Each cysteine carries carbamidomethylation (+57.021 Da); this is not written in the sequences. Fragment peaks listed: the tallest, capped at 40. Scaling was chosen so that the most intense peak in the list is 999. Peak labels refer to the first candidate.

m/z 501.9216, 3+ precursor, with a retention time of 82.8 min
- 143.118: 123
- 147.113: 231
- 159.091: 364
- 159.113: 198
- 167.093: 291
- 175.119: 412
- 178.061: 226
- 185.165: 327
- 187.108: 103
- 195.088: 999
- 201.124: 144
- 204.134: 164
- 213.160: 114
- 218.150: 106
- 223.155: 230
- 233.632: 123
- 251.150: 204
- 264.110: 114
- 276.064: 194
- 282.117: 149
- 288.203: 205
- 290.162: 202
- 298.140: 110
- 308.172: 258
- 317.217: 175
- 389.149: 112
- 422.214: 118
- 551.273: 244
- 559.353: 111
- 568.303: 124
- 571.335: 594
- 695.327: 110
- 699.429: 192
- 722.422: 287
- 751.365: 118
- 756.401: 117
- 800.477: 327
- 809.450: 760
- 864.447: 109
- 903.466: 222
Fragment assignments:
y1 +K 147.113
y2 +A 218.150
y3 +V 317.217
y3^2+ 159.113
y7 756.401
y8 +F 903.466
b2 +VL 213.160
y2-NH3 201.124
a2 185.165
Candidates, best first:
1) VLDCIFSHSQVAK 0.90
Modified residues: only the fixed ones; Molecular formula: C66H106N18O20S; Precursor error: -8.1 ppm; Matched intensity: 18%; Bonds covered: 6 of 12; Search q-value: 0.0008; Neutral mass: 1502.743 Da

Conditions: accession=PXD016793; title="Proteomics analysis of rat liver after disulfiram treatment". The sample material stems from Rattus norvegicus. Enzyme used for proteolysis: trypsin. The instrument in this experiment was Q Exactive; ions were fragmented by HCD.